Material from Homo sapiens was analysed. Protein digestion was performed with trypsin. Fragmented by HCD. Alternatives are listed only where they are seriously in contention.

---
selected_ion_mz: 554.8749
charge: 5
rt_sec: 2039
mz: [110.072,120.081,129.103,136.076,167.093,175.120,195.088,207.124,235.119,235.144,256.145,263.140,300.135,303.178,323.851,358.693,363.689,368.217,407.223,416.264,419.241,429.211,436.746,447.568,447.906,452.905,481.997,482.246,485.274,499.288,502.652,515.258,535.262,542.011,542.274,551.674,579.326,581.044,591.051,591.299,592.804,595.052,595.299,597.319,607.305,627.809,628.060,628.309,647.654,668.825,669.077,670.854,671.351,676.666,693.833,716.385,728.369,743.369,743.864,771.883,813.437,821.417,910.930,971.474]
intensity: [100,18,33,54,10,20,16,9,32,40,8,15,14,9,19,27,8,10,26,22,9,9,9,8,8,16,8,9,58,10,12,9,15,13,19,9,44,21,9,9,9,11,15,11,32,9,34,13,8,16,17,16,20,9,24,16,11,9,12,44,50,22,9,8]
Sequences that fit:
- VYM(+15.99)GHGGKPWVSDFSHPHYLAGRR (prob. 0.90)
Molecular formula: C126H180N38O32S
Share of listed intensity explained: 40%
Backbone bonds with an ion: 10 of 23
Species: Homo sapiens
Observed mass: 2769.338 Da
Residues the ladder does not order: V1-Y2, M3-W10, S15-H16, Y19-R23
What each peak is: 110.07 -> immonium H, 485.27 -> y8++, 136.08 -> immonium Y, 771.88 -> y13++, 235.14 -> a2+, 821.42 -> y14++, 175.12 -> y1+, 671.35 -> y11++ 13C, 323.85 -> y8+++, 120.08 -> immonium F, 670.85 -> y11++, 263.14 -> b2+, 728.37 -> y12++, 597.32 -> y10++, 368.22 -> y6++, 436.75 -> y7++, 447.91 -> y11+++ 13C, 447.57 -> y11+++